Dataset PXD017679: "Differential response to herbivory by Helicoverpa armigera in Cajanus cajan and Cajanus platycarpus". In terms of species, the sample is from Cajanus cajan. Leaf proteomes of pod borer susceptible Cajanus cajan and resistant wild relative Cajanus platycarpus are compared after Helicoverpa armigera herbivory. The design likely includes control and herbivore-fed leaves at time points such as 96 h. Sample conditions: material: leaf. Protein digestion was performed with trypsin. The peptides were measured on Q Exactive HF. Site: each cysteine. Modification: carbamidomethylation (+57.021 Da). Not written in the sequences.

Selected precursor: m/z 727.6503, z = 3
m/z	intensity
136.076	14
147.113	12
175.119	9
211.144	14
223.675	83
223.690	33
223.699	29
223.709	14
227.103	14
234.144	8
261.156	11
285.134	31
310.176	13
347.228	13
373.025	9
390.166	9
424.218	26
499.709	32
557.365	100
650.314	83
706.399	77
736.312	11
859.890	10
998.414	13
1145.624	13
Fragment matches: immonium Y (136.076); y1 (147.113); y2 (261.156); b2 (285.134); int(PEY) (390.166); y3 (424.218); b8++ (499.709); y5 (650.314); b6 (736.312); b8 (998.414)
Peptide: FHGHEQFDM[+15.9949]TGLDPEYNK [fairly confident]
Modified residues: oxidation on M9
Formula: C96H133N25O32S
Calculated monoisotopic mass: 2179.9269 Da
Explained intensity: 35%
From protein: 3'-hydroxy-N-methyl-(S)-coclaurine 4'-O-methyltransferase (KK1_031452, A0A151RWF1)
Protein positions: 127-144